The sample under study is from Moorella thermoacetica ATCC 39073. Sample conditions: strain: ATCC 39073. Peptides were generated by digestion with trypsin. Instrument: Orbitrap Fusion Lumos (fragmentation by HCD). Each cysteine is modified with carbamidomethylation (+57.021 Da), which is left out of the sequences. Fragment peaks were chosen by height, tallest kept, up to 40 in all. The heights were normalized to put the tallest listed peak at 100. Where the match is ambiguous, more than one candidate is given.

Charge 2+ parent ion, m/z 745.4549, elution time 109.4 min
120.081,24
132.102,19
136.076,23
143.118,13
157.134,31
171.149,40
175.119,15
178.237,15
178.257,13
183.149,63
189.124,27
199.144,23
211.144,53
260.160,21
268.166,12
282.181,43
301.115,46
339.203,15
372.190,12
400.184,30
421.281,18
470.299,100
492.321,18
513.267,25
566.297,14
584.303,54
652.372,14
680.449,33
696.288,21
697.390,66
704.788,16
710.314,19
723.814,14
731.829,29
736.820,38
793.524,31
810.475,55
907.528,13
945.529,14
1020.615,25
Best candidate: DGQVLALLPLPIAGL
Confidence: high
Modified residues: none; Molecular formula: C70H120N16O19; Intensity explained: 65%; Bond coverage: 11 of 14; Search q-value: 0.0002; Source protein: Adenine deaminase (ade, Q2RL95); Position in protein: 516-530; Organism: Moorella thermoacetica; Observed mass: 1488.895 Da; Residues the ladder does not order: D1-Q3, P11-I12
Ion assignments:
132.102: y1 +L
189.124: y2 +G
260.160: y3 +A
470.299: y5 +PI
793.524: y8 +LPL
301.115: b3 +DGQ
400.184: b4 +V
513.267: b5 +L
584.303: b6 +A
697.390: b7 +L
810.475: b8 +L
907.528: b9 +P
1020.615: b10 +L
566.297: b6-H2O
372.190: a4
183.149: int(LP-CO)
211.144: int(LP)
282.181: int(PIA)
339.203: int(PIAG)
421.281: int(LPLP)
492.321: int(PLPIA)